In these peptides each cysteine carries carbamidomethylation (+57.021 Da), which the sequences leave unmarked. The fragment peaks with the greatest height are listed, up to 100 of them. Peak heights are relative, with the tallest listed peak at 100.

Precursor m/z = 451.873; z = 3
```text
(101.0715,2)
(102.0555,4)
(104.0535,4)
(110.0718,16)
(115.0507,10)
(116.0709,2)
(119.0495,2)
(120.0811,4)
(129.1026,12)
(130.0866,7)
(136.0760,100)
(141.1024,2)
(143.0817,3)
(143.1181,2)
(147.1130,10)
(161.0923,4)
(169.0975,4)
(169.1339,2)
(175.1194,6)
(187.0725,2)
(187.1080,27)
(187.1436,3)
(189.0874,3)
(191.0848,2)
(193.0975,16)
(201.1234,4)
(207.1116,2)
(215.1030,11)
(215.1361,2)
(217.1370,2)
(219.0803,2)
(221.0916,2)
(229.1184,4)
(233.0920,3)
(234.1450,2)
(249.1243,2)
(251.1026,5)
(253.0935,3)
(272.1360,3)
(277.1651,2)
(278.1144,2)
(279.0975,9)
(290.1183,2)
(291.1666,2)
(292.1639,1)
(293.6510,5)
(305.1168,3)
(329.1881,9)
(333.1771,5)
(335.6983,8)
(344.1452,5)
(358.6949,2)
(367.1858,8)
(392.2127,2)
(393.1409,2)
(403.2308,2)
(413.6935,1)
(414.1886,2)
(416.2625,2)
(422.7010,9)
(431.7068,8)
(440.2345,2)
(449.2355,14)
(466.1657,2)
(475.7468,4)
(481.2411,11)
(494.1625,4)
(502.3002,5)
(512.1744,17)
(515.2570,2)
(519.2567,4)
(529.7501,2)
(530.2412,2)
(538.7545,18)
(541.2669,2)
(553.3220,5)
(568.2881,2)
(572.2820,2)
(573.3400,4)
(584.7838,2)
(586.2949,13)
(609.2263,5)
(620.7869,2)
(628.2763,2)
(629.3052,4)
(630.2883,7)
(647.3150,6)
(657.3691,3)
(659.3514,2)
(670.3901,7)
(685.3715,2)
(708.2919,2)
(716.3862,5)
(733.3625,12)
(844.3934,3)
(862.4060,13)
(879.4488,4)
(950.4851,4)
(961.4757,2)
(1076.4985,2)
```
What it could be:
1) GGYDVEFHGTGSK, high
Explained intensity: 64%
Backbone bonds with an ion: 11 of 12
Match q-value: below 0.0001
Protein's organism: Photorhabdus laumondii
Assigned peaks:
147.1130: y1 +K
234.1450: y2 +S
291.1666: y3 +G
392.2127: y4 +T
449.2355: y5 +G
586.2949: y6 +H
293.6510: y6^2
733.3625: y7 +F
367.1858: y7^2
862.4060: y8 +E
431.7068: y8^2
961.4757: y9 +V
481.2411: y9^2
1076.4985: y10 +D
538.7545: y10^2
115.0507: b2 +GG
278.1144: b3 +Y
393.1409: b4 +D
129.1026: y1-18
130.0866: y1-17
568.2881: y6-18
844.3934: y8-18
422.7010: y8-18^2
529.7501: y10-18^2
530.2412: y10-17^2
187.1080: internal DV-28
193.0975: internal GY-28
201.1234: internal VE-28
215.1030: internal DV
221.0916: internal GY
229.1184: internal VE
251.1026: internal YD-28
279.0975: internal YD
344.1452: internal DVE
102.0555: immonium E
110.0718: immonium H
120.0811: immonium F
136.0760: immonium Y

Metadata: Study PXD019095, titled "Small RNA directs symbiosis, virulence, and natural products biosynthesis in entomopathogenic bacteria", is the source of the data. Sample source (organism): Photorhabdus laumondii. The proteins were cleaved with trypsin. Acquisition was done on Q Exactive.